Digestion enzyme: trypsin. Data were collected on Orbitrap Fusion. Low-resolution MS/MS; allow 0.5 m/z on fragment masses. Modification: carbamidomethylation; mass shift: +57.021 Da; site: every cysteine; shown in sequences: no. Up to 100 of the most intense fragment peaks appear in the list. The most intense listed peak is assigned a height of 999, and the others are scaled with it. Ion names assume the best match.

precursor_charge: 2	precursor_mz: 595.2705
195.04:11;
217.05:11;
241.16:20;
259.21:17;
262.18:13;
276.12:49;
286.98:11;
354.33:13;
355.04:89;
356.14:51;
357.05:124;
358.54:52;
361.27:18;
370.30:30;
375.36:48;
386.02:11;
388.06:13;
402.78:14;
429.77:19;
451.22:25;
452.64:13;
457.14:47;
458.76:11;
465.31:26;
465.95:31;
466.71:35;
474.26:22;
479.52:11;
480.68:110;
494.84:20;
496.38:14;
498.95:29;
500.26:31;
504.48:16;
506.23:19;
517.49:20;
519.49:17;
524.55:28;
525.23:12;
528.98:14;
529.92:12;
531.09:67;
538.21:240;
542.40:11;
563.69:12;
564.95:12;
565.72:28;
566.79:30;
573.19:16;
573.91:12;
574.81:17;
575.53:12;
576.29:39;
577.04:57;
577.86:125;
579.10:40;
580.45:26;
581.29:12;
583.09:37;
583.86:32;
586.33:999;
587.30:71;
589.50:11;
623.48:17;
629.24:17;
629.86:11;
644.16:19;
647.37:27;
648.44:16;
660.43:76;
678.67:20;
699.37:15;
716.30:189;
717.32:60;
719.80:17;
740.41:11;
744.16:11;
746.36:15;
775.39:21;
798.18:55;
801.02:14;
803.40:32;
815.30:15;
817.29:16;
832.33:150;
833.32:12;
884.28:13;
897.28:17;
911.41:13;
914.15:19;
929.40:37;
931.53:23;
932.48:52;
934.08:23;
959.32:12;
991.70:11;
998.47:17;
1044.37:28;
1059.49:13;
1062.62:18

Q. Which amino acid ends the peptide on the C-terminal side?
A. Arginine, i.e. R.

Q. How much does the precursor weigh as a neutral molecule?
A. Take the m/z, subtract 1.00728, multiply what remains by 2, and you get 1188.526 Da.

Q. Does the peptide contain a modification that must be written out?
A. None.

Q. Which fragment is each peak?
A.
y2 +TR	276.12
y3 +V	375.36
y6 +PDE	716.30
y7 +S	803.40
y8 +E	932.48
y8++	466.71
b4	474.26
y3-H2O	357.05
y9-NH3	1044.37
b2-NH3	241.16
b3-NH3	370.30
b4-NH3	457.14
b7-NH3	798.18
p-H2O++	586.33
y6 M+1	717.32

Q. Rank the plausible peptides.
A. QEESPDEVTR - 0.99

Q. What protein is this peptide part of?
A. DUF1279 domain-containing protein (KP509_11G019700, A0A8T2TMJ7), residues 106 to 115.